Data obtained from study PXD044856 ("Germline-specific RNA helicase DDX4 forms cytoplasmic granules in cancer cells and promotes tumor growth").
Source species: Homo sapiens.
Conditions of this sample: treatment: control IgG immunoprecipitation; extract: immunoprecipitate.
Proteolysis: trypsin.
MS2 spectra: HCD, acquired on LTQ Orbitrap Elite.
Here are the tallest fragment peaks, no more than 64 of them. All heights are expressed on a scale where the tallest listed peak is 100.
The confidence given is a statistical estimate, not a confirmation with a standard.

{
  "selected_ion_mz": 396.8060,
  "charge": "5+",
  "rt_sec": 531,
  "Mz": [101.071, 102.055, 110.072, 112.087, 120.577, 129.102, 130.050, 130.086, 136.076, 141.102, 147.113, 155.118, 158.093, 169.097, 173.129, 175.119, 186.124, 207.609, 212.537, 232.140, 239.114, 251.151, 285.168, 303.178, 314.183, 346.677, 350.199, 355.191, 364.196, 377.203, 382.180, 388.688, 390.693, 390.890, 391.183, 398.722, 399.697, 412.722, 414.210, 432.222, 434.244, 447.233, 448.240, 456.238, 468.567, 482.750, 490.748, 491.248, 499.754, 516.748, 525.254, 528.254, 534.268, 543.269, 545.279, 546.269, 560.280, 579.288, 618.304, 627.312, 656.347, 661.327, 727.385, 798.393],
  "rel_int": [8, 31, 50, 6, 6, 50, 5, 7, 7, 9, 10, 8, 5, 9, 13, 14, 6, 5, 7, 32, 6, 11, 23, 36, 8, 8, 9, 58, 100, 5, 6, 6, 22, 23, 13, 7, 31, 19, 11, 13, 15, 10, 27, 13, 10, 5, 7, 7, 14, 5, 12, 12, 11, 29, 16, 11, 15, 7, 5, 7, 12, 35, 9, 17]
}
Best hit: RQEGGKAPASSLHTQEAGR (confidence 0.99)
PTMs: none
Chemical formula: C80H134N30O29
Precursor mass error: +0.2 ppm
Intensity explained: 75%
Bond coverage: 16 of 18
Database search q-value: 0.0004
Species: Homo sapiens
Precursor neutral mass: 1978.994 Da
Residues whose order the peaks leave open: R1-Q2
Ions assigned: 101.071: Q immonium, 102.055: E immonium, 110.072: H immonium, 112.087: R-NH3 immonium, 141.102: int AP-CO, 158.093: y1-NH3, 169.097: int AP, 175.119: y1, 186.124: int GK, 207.609: b3²⁺, 232.140: y2, 239.114: int HT, 251.151: int LH, 285.168: b2, 303.178: y3, 314.183: int GGKA, 355.191: b7-H2O²⁺, 364.196: b7²⁺, 390.693: y7-H2O²⁺, 391.183: y7-NH3²⁺, 399.697: y7²⁺, 412.722: b8²⁺, 414.210: b3, 432.222: y4, 447.233: y8-H2O²⁺, 448.240: b9²⁺, 456.238: y8²⁺, 482.750: b10-H2O²⁺, 490.748: y9-H2O²⁺, 491.248: y9-NH3²⁺, 499.754: y9²⁺, 528.254: b5, 534.268: y10-H2O²⁺, 543.269: y10²⁺, 560.280: y5, 618.304: y12-H2O²⁺, 627.312: y12²⁺, 656.347: b6, 661.327: y6, 727.385: b7, 798.393: y7